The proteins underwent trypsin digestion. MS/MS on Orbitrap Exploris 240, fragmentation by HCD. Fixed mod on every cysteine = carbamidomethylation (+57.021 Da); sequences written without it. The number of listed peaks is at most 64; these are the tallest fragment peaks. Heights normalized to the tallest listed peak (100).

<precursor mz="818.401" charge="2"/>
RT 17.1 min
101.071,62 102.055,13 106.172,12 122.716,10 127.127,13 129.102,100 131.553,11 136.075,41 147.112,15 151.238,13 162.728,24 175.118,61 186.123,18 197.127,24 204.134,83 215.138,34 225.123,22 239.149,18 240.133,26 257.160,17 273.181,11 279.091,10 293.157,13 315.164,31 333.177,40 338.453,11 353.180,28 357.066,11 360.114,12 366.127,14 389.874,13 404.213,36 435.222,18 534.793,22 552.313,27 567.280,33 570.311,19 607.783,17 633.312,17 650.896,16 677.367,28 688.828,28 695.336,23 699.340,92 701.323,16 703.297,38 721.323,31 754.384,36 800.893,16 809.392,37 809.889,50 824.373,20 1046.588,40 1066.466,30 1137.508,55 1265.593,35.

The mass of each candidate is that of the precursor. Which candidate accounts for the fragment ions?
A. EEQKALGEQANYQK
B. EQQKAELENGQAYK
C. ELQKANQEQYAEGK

Best fit: C

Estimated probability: 0.99
Fragment annotation: 147.112 is y1, 204.134 is y2, 333.177 is y3, 404.213 is y4, 567.280 is y5, 695.336 is y6, 824.373 is y7, 1066.466 is y9, 1137.508 is y10, 1265.593 is y11, 633.312 is y11^2, 129.102 is y1-H2O, 186.123 is y2-H2O, 315.164 is y3-H2O, 688.828 is y12-NH3^2, 225.123 is b2-H2O, 353.180 is b3-H2O, 552.313 is b5-H2O, 607.783 is b10-H2O^2, 102.055 is a1, 215.138 is a2, 809.392 is prec-H2O^2, 809.889 is prec-NH3^2, 257.160 is internal-QK, 101.071 is immonium Q, 136.075 is immonium Y